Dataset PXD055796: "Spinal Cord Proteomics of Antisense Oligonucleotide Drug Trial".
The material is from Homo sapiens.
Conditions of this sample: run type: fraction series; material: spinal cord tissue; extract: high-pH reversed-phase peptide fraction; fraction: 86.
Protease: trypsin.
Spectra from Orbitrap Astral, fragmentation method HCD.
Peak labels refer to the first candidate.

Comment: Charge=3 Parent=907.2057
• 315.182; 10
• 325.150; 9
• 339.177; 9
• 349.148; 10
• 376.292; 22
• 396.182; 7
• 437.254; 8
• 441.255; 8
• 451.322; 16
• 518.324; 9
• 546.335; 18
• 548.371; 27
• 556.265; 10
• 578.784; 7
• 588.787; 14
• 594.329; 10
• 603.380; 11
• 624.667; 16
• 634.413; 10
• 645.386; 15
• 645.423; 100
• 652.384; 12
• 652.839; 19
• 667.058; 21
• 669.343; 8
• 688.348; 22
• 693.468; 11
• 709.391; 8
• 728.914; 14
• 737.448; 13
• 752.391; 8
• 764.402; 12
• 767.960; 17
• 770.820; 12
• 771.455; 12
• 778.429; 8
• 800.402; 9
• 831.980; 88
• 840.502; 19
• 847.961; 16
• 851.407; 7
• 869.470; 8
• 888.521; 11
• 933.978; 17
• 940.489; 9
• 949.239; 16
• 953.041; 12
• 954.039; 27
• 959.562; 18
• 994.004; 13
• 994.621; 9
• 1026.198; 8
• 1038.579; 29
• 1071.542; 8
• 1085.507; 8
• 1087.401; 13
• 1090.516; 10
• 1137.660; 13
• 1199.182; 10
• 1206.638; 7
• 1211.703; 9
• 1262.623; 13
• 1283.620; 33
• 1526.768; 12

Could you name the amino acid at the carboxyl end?
It is lysine (K).

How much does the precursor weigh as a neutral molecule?
2718.595 Da, calculated as (m/z − 1.00728) × 3.

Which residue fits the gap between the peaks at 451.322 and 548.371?
They sit 97.049 apart, and that matches proline (P) (residue mass 97.053).

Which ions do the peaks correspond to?
451.32 y1
548.37 y2
645.42 y3
994.62 b4
546.34 b5^2
831.98 b10^2
888.52 b11^2
953.04 b12^2
669.34 internal PLSIEE

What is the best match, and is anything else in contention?
- [TMTpro]-EAGK[TMTpro]PLSIEEIEVAPPK[TMTpro] [99%]

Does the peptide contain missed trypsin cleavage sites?
Zero.

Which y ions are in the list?
y1, y2 and y3.

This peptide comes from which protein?
Alcohol dehydrogenase class-3 (ADH5, P11766), residues 15 to 31.

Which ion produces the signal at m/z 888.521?
m/z 888.521: b11^2, the first 11 residues (EAGKPLSIEEI), charge 2+.